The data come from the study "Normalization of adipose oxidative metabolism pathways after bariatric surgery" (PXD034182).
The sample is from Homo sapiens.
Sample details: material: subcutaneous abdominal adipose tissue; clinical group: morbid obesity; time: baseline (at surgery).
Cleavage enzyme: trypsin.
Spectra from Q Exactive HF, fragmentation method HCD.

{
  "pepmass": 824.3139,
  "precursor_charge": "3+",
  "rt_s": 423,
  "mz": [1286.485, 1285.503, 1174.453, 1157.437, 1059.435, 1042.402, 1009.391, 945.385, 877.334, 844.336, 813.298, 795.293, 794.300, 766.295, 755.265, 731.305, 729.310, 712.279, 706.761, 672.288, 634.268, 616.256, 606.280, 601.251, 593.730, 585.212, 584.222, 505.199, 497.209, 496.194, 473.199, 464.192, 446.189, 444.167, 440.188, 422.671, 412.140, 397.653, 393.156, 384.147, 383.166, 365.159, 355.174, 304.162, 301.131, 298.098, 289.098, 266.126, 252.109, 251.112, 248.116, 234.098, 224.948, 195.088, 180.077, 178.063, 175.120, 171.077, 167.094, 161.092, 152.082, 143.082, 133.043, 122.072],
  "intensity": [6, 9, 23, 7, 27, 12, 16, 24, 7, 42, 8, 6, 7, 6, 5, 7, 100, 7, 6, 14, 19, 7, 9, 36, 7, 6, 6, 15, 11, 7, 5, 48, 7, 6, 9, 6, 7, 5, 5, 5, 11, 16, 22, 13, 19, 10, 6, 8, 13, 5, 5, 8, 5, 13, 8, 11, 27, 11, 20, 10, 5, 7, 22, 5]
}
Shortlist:
* STGHGGHC[+57.0215]TNC[+57.0215]QDNTDGAHC[+57.0215]ER: 99%
Mods: carbamidomethylation on C8, carbamidomethylation on C11 and carbamidomethylation on C20
Theoretical neutral mass: 2469.9193 Da
Mass error: +0.2 ppm
Explained intensity: 84%
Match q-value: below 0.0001
Source protein: Laminin subunit gamma-1 (LAMC1, P11047)
Location: 360-381
Labelled peaks: 175.120 y1, 304.162 y2, 464.192 y3, 601.251 y4, 301.131 y4++, 672.288 y5, 729.310 y6, 365.159 y6++, 844.336 y7, 422.671 y7++, 945.385 y8, 473.199 y8++, 1059.435 y9, 1174.453 y10, 383.166 b4, 440.188 b5, 497.209 b6, 634.268 b7, 794.300 b8, 397.653 b8++, 1009.391 b10, 505.199 b10++, 585.212 b11++, 706.761 b13++, 584.222 y4-NH3, 712.279 y6-NH3, 1042.402 y9-NH3, 1157.437 y10-NH3, 171.077 b2-H2O, 616.256 b7-H2O, 877.334 b9-H2O, 496.194 b10-H2O++, 755.265 b14-NH3++, 161.092 a2, 355.174 a4, 167.094 int(GH-CO), 195.088 int(GH), 252.109 int(GHG), 266.126 int(GAH), 289.098 int(C[+57.0215]Q), 298.098 int(HC[+57.0215]), 412.140 int(GGHC[+57.0215]), 133.043 C(cam) immonium